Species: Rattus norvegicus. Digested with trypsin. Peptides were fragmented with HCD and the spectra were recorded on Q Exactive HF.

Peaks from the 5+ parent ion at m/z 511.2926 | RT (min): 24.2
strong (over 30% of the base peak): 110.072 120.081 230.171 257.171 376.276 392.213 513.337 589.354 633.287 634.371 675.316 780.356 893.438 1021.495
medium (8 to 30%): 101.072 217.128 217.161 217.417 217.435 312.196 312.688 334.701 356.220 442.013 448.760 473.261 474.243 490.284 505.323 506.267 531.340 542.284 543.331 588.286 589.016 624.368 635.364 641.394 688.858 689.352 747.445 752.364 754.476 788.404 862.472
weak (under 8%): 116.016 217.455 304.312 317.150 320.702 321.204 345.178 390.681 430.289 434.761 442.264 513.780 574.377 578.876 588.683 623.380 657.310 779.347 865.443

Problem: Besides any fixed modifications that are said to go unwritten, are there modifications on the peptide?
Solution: Yes. Mods: a TMT 6/10/11-plex tag on the N-terminus, a TMT 6/10/11-plex tag on K12 and a TMT 6/10/11-plex tag on K15.

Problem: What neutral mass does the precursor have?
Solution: 2551.427 Da, calculated as (m/z − 1.00728) × 5.

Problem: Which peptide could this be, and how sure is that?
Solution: (+229.16)-EDNSIHWERPQK(+229.16)PTK(+229.16)
Estimated confidence: near certain

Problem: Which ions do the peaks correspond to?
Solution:
- 101.072: imm. Q
- 110.072: imm. H
- 230.171: whole tag
- 376.276: y1
- 474.243: b2
- 543.331: y9+++
- 574.377: y3
- 578.876: y6++
- 588.286: b3
- 589.016: y10+++
- 589.354: y10+++ isotope
- 657.310: b4-H2O
- 675.316: b4
- 788.404: b5

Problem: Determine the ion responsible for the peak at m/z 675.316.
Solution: The identity of the m/z 675.316 peak is b4: the first 4 residues (EDNS), charge 1+.

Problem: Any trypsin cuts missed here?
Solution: None were missed.

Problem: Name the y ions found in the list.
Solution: y1, y3, y6, y9 and y10.